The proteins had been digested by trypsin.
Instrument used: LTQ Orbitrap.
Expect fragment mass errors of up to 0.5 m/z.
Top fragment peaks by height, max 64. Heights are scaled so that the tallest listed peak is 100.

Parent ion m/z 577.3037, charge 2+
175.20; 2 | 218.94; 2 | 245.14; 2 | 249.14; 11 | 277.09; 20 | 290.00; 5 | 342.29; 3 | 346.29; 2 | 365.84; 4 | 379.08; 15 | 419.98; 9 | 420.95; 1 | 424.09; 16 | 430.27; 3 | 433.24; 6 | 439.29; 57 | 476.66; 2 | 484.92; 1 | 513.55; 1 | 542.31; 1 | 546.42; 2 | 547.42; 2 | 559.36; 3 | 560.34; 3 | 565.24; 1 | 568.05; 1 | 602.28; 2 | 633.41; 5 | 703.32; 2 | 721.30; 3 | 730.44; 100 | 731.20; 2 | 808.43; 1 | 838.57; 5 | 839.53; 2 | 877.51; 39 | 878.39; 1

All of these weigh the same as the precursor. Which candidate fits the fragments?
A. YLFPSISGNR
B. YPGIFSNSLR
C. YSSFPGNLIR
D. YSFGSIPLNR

A, sequence YLFPSISGNR. The matched b and y ions number 13 for A, 1 for B, 2 for C and 3 for D.

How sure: 99%
Labelled peaks:
| m/z | ion |
|---|---|
| 175.20 | y1 |
| 249.14 | a2 |
| 277.09 | b2 |
| 365.84 | y7²⁺ |
| 424.09 | b3 |
| 430.27 | y8-H2O²⁺ |
| 433.24 | y4 |
| 439.29 | y8²⁺ |
| 546.42 | y5 |
| 633.41 | y6 |
| 703.32 | b6-H2O |
| 721.30 | b6 |
| 730.44 | y7 |
| 877.51 | y8 |
| 878.39 | y8 13C |